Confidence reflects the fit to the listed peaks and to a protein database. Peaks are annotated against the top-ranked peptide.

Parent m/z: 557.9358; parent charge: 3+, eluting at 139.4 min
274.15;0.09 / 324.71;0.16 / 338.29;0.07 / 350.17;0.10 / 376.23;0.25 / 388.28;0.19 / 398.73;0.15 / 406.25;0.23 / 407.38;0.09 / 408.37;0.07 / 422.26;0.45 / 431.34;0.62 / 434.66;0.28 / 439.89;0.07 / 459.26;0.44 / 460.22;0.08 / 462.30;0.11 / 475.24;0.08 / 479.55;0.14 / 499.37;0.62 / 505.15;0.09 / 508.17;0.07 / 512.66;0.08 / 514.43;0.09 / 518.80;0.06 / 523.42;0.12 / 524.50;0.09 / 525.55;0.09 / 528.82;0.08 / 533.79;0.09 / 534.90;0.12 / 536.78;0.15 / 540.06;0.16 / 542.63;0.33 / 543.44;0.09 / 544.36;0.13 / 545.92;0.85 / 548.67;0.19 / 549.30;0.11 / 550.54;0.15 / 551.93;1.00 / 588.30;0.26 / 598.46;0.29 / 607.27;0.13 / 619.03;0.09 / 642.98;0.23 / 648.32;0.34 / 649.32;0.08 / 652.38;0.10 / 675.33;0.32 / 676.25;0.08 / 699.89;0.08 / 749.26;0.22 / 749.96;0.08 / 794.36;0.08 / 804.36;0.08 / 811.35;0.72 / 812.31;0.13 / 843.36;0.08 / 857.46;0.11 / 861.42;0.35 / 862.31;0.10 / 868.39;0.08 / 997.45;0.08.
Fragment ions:
551.93,parent-H2O+++
811.35,b4+
499.37,b6++
431.34,y8++
459.26,y4+
861.42,y8+
542.63,b7++
675.33,y6+
588.30,y5+
642.98,b9++
749.26,b11++
388.28,y3+
812.31,b4+ isotope
607.27,b8++
862.31,y8+ isotope
274.15,y2+
533.79,b7-H2O++
804.36,y7+
699.89,b10++
868.39,b5+
676.25,y6+ isotope
997.45,b6+
338.29,y6++
Sequences that fit:
* (+229.16)-TM(+15.99)WFGESEANVR - 98%
Modifications: a TMT 6/10/11-plex tag on the N-terminus and oxidation on M2; Molecular formula: C70[13C]4H111N18[15N]O23S; Monoisotopic mass: 1670.7925 Da; Explained intensity: 50%; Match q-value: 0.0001; Protein match: Transitional endoplasmic reticulum ATPase (Vcp, P46462); Protein positions: 549-560; Protein's organism: Rattus norvegicus; Observed mass: 1670.786 Da; Cleavage: one end was not made by the enzyme; Stretches of unproven order: T1-F4

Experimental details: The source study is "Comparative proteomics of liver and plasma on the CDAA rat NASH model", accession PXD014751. Origin (species): Rattus norvegicus. Conditions of this sample: strain: Han Wistar (RjHan:WI); time: 12 weeks on diet; diet: CDAA and CSAA animals mixed in one TMT plex. For digestion, trypsin was used. Acquisition: CID on Orbitrap Fusion Lumos. The fragment scans are low resolution (about ±0.5 m/z).